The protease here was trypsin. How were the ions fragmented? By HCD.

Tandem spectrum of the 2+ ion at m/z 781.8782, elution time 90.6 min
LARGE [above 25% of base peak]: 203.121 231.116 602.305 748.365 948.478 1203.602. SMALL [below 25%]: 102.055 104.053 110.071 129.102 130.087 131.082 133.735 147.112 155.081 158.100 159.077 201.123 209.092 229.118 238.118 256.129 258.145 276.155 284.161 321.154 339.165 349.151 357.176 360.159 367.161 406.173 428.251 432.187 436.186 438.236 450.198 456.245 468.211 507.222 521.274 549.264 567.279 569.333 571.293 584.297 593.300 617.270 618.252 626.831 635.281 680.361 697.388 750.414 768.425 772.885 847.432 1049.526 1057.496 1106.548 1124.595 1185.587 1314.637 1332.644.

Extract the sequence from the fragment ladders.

Precursor at m/z 781.8782 and 2+, hence neutral mass 1561.742 Da.

y series read C-terminus first; origin at water plus a proton (19.018):
y1 147.112: +128.094 = K
y2 276.155: +129.043 = E
y3 436.186: +160.031 = C(+57.02)
y4 507.222: +71.036 = A
y5 635.281: +128.059 = Q
y6 748.365: +113.084 = L/I
y7 847.432: +99.067 = V
y8 948.478: +101.046 = T
y9 1049.526: +101.048 = T
y10 1106.548: +57.022 = G
y11 1203.602: +97.054 = P
y12 1332.644: +129.042 = E
Last y ion to whole peptide (MH+): 230.11 = tentatively E + T, or M + V, order unknown

Reading the b ions from the N-terminus, with a proton (1.007) as the start:
b2 231.116: +230.109 = tentatively E + T, or M + V, order unknown
b3 360.159: +129.043 = E

So far the sequence reads [230.109 Da]EPGTTVLQAC[Carbamidomethyl]EK, with masses in place of the unread parts. L is written for L/I.

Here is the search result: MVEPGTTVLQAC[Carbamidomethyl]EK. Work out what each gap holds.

230.109: MV, 230.109 by calculation
Its calculated mass is 1561.748 Da, and the precursor gives 1561.742.

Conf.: 99%
Annotation: 147.112 y1, 276.155 y2, 436.186 y3, 507.222 y4, 635.281 y5, 748.365 y6, 847.432 y7, 948.478 y8, 1049.526 y9, 1106.548 y10, 1203.602 y11, 602.305 y11(2+), 1332.644 y12, 231.116 b2, 360.159 b3, 129.102 y1-H2O, 130.087 y1-NH3, 258.145 y2-H2O, 617.270 y5-H2O, 618.252 y5-NH3, 1185.587 y11-H2O, 593.300 y11-H2O(2+), 1314.637 y12-H2O, 203.121 a2, 131.082 int. GT-CO, 155.081 int. PG, 159.077 int. GT, 201.123 int. TV, 229.118 int. VE, 238.118 int. PGT-H2O, 256.129 int. PGT, 357.176 int. PGTT, 456.245 int. PGTTV, 102.055 Imm-E, 104.053 Imm-M